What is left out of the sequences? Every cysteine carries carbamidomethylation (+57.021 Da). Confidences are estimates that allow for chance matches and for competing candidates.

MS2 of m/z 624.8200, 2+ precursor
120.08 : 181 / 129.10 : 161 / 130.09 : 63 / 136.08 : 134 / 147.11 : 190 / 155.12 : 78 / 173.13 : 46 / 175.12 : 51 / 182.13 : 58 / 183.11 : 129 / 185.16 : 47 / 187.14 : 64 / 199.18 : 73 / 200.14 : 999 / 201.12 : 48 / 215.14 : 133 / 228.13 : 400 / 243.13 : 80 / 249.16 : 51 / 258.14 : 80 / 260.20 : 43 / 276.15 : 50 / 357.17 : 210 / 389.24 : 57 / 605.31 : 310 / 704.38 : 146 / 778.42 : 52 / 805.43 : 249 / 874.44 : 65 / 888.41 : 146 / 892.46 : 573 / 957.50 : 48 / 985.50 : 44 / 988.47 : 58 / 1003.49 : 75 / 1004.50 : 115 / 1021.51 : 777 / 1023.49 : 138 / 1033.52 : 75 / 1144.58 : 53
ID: NLESTVSQ[Deamidated]IEK
Certainty: firm, 99%
Modified residues: deamidation on Q8
Calculated mass: 1247.6245 Da
Error: +0.7 ppm
Cleavages seen: 8 of 10
Protein: Rho-associated protein kinase 1 (ROCK1, Q13464)
Measured neutral mass: 1247.625 Da
Stretches of unproven order: N1-L2, S7-Q8
Ions assigned: 147.11 is y1, 276.15 is y2, 389.24 is y3, 605.31 is y5, 704.38 is y6, 805.43 is y7, 892.46 is y8, 1021.51 is y9, 228.13 is b2, 357.17 is b3, 129.10 is y1-H2O, 130.09 is y1-NH3, 258.14 is y2-H2O, 874.44 is y8-H2O, 1003.49 is y9-H2O, 200.14 is a2, 173.13 is TV-CO internal, 183.11 is TV-H2O internal, 201.12 is TV internal, 215.14 is LE-CO internal, 243.13 is LE internal

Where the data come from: Source species: Homo sapiens. Recorded for this sample: run type: fraction series; strain: HEK293; material: cells; fraction: 09. Peptides were generated by digestion with trypsin. The peptide ions were fragmented by HCD.